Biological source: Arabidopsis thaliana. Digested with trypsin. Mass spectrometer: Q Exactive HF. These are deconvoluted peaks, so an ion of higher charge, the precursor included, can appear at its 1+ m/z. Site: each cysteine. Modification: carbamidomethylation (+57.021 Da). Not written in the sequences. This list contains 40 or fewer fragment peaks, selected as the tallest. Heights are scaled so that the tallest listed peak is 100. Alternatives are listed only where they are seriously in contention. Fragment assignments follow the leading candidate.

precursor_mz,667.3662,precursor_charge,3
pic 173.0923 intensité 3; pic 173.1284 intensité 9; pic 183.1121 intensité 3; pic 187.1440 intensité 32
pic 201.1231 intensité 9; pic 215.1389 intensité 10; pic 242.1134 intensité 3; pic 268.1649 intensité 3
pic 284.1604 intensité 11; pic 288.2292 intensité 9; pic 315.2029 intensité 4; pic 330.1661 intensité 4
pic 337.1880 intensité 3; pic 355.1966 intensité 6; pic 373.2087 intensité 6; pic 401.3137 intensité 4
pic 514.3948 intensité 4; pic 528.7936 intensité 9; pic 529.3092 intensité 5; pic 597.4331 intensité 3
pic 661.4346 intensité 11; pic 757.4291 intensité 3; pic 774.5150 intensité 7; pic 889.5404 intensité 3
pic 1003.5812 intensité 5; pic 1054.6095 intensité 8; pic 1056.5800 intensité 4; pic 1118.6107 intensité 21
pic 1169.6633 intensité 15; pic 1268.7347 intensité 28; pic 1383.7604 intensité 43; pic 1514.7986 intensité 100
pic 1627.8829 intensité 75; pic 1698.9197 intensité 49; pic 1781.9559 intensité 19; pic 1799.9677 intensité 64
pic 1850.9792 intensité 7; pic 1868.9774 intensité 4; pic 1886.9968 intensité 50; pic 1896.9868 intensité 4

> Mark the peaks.
int(TA) (173.0923); a2 (173.1284); b2-18 (183.1121); b2 (201.1231); b3-18 (284.1604); int(VET) (330.1661); b4-18 (355.1966); b4 (373.2087); y9^2 (528.7936); y6 (757.4291); y9 (1056.5800); y10 (1169.6633); y11 (1268.7347); y12 (1383.7604); y13 (1514.7986); y14 (1627.8829); y15 (1698.9197); y16-18 (1781.9559); y16 (1799.9677); y17-18 (1868.9774); y17 (1886.9968)

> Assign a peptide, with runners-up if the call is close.
LSTALMDVLGIEVETRPR (99%)